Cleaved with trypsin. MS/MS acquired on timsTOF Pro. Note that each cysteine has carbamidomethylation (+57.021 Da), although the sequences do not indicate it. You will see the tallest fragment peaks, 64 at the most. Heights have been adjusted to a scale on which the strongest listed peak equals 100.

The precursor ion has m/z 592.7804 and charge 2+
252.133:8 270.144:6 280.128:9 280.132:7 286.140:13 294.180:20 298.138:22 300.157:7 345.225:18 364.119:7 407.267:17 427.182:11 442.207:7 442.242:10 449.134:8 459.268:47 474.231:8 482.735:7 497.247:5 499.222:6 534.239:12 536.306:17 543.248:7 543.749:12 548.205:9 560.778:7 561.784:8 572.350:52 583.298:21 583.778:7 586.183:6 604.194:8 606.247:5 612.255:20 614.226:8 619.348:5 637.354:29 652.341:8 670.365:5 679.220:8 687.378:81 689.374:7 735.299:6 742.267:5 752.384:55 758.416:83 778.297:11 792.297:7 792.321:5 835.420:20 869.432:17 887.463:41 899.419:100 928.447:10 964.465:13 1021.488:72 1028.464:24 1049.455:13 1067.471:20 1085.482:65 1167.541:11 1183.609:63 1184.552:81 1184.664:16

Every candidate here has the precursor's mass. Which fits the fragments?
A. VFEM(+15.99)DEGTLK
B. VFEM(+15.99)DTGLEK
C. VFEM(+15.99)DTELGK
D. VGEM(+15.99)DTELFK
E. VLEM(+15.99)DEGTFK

D; VGEM(+15.99)DTELFK. Match counts for b and y ions: 2 for A, 2 for B, 2 for C, 12 for D and 3 for E.

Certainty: 99%
Fragment assignments: 286.140 = b3; 294.180 = y2; 364.119 = int(M(+15.99)DT); 407.267 = y3; 449.134 = int(GEM(+15.99)D); 534.239 = y9-H2O++; 536.306 = y4; 543.248 = y9++; 548.205 = b5; 560.778 = parent-CH4SO++; 583.778 = parent-H2O++; 619.348 = y5-H2O; 637.354 = y5; 752.384 = y6; 778.297 = b7; 835.420 = y7-CH4SO; 899.419 = y7; 964.465 = y8-CH4SO; 1021.488 = y9-CH4SO; 1028.464 = y8; 1067.471 = y9-H2O; 1085.482 = y9; 1184.552 = parent